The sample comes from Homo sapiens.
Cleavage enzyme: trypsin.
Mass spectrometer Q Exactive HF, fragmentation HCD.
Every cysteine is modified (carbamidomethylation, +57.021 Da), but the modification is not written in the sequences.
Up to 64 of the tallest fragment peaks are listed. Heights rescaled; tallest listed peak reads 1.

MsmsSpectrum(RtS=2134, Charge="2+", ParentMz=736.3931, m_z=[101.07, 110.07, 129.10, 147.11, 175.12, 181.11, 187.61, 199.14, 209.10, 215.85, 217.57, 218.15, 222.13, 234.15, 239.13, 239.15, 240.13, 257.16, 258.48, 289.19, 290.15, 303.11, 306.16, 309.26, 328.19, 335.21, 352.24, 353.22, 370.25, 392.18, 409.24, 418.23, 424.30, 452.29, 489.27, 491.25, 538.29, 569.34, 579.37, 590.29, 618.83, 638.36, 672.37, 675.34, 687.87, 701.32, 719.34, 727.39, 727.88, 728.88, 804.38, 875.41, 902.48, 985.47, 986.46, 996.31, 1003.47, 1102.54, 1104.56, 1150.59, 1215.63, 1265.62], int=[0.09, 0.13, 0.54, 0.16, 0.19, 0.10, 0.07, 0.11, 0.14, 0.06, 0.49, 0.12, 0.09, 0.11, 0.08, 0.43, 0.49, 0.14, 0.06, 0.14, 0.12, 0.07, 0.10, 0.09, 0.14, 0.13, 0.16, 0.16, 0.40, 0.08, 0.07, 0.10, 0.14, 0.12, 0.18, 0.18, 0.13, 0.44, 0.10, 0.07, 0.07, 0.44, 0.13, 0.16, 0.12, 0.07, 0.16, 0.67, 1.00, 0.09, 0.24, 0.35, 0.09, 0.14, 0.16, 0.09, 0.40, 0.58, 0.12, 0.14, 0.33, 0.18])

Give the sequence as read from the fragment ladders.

The precursor appears at m/z 736.3931 with charge 2+; its neutral mass is 1470.772 Da.

Starting from water plus a proton (19.018), the y series reads from the C-terminus:
y1 147.11: +128.09 = K
y2 218.15: +71.04 = A
y3 289.19: +71.04 = A
y4 418.23: +129.04 = E
y5 489.27: +71.04 = A
y(n) 675.34: +186.07 = a gap that could be W, or A + D, or E + G
y(n) 804.38: +129.04 = E
y(n) 875.41: +71.03 = A
y(n) 1003.47: +128.06 = Q
y(n) 1102.54: +99.07 = V
y(n) 1215.63: +113.09 = L/I
MH+ minus the last y ion: 256.15 = a gap that could be K + Q

Here is the b series, read from the N-terminus and starting from a proton (1.007):
b2 257.16: +256.15 = a gap that could be K + Q
b3 370.25: +113.09 = L/I

Result: [256.15]LVQAE[186.07]AEAAK, incomplete where a mass is shown. I and L are not distinguished.

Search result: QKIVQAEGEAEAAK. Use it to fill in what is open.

256.15: QK, 256.154 by calculation
186.07: GE, 186.064 by calculation
The whole peptide comes to 1470.768 Da, against 1470.772 measured.

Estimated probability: 99%
Matched peaks: 101.07 = a1; 129.10 = y1-H2O; 147.11 = y1; 218.15 = y2; 239.15 = b2-H2O; 240.13 = b2-NH3; 257.16 = b2; 289.19 = y3; 352.24 = b3-H2O; 353.22 = b3-NH3; 370.25 = b3; 418.23 = y4; 452.29 = b4-NH3; 489.27 = y5; 579.37 = b5-H2O; 618.83 = b12-H2O(2+); 672.37 = y13(2+); 675.34 = y7; 727.39 = precursor-H2O(2+); 727.88 = precursor-NH3(2+); 804.38 = y8; 875.41 = y9; 985.47 = y10-H2O; 986.46 = y10-NH3; 1003.47 = y10; 1102.54 = y11; 1215.63 = y12